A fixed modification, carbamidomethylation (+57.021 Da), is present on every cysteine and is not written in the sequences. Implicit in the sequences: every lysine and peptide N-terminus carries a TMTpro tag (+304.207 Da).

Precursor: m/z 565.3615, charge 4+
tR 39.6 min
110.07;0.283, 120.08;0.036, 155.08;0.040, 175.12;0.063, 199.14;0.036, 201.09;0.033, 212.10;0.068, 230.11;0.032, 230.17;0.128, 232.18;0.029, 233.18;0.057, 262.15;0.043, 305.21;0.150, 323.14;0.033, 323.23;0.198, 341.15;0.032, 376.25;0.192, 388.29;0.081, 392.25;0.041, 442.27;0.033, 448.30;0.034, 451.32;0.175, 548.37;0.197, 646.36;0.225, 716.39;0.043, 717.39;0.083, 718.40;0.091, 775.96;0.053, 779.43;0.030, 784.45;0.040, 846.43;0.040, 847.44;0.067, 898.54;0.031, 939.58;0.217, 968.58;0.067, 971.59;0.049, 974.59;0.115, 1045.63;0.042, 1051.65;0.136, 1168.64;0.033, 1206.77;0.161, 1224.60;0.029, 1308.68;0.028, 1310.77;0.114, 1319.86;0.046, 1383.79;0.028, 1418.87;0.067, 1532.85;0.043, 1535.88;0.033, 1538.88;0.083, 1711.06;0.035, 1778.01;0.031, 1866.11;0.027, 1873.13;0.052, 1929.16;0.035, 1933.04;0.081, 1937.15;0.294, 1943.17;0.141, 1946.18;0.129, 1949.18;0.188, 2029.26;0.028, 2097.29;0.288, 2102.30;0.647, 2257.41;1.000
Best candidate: KSDIPEKPK, good
PTMs: only the fixed ones | Chemical formula: C78[13C]28H180N16[15N]8O27 | Calculated mass: 2257.4152 Da | Explained intensity: 14% | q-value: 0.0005 | Taxon: Rattus norvegicus | Measured neutral mass: 2257.417 Da | Order not shown by the fragments: K1-D3, P5-K7
Fragment annotation: 939.58 b3; 548.37 y2; 451.32 y1; 1206.77 y5; 305.21 intact tag; 1319.86 y6; 1711.06 b7

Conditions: Species sampled: Rattus norvegicus. Conditions of this sample: material: hippocampus; time: young adult (8 weeks old at start); tmt mix: ethanol gavage and water gavage rats; fraction: 13. Proteins were subjected to digestion with trypsin. Acquisition was done on Q Exactive HF.